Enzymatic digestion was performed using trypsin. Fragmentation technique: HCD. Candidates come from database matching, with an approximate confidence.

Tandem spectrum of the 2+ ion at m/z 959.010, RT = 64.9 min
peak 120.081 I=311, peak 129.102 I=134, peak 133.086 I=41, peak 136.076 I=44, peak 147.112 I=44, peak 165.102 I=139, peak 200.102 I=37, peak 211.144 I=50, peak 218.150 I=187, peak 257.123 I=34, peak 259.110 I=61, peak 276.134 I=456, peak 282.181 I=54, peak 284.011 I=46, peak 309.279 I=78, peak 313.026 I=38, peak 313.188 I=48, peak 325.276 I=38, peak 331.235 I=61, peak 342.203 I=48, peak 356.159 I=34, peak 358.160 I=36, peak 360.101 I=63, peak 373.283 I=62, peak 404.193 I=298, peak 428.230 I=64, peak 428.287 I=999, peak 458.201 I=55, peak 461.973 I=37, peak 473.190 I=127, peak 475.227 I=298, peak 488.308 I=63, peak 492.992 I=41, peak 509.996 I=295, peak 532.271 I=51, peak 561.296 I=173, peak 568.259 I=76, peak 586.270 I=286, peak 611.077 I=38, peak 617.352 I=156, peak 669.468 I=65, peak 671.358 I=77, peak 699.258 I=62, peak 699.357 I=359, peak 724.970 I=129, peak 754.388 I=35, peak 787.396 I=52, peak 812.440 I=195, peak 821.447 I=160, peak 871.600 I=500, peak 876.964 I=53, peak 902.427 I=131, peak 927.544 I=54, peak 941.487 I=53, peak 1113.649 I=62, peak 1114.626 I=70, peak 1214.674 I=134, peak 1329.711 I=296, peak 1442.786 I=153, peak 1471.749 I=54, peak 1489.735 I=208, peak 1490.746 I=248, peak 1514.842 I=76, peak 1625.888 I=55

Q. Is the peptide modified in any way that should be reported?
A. No, there is none to report.

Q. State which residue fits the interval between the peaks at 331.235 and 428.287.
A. The gap comes to 97.052. The residue that fits is proline (P), residue mass 97.053.

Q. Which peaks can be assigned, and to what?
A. 147.112 is y1 | 218.150 is y2 | 331.235 is y3 | 428.287 is y4 | 669.468 is y6 | 927.544 is y8 | 1214.674 is y10 | 1329.711 is y11 | 1442.786 is y12 | 821.447 is y14^2 | 276.134 is b2 | 404.193 is b3 | 475.227 is b4 | 1489.735 is b12 | 129.102 is y1-H2O | 812.440 is y14-H2O^2 | 259.110 is b2-NH3 | 458.201 is b4-NH3 | 876.964 is b15-H2O^2 | 200.102 is internal QA | 211.144 is internal IP | 257.123 is internal QQ | 282.181 is internal PLA | 313.188 is internal QAI | 120.081 is imm. F | 1490.746 is b12 13C

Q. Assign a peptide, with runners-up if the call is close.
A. FQQAIDTWEEKIPLAK
P(correct): 99%